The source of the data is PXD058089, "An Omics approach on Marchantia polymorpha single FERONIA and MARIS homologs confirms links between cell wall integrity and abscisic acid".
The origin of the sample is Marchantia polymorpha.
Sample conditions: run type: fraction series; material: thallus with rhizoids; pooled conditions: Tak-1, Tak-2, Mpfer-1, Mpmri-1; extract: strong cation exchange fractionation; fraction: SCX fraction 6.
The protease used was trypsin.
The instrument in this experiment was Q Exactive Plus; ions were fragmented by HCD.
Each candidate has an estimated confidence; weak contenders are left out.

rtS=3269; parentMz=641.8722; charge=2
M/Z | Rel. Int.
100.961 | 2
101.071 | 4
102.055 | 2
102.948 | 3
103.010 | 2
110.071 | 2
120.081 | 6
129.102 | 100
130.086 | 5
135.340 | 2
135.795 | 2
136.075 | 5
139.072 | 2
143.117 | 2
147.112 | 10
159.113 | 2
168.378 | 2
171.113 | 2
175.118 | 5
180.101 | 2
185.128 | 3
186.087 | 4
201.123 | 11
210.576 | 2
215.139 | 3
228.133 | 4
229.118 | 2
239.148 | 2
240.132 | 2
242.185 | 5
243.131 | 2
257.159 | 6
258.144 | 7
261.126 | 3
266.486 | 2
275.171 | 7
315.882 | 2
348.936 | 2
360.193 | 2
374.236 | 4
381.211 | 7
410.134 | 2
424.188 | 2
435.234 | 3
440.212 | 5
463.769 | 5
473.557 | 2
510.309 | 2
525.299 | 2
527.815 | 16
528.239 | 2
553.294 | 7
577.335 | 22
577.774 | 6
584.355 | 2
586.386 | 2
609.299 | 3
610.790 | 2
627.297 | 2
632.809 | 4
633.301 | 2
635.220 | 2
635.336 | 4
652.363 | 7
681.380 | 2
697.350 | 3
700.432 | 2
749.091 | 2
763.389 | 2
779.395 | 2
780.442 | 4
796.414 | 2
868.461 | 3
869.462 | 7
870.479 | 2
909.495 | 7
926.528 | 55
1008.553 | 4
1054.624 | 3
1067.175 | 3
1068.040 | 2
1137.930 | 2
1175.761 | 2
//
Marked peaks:
y1	147.112
y2	275.171
y3	374.236
y5	586.386
y6	700.432
y8	926.528
y8 2+	463.769
y9	1054.624
y9 2+	527.815
y10 2+	584.355
b2	229.118
b6	697.350
b7	796.414
b8	909.495
y1-H2O	129.102
y1-NH3	130.086
y2-H2O	257.159
y2-NH3	258.144
b7-NH3	779.395
a2	201.123
int. PENV	440.212
int. PENVL	553.294
int. PENVLV	652.363
imm. Q	101.071
imm. E	102.055
Suggested sequence: DLKPENVLVQK (high, 99%)
Modified residues: none | Chemical formula: C57H99N15O18 | Theoretical neutral mass: 1281.7293 Da | Mass error: +0.5 ppm | Cleavages seen: 9 of 10 | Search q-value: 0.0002 | Species: Marchantia polymorpha | Observed mass: 1281.730 Da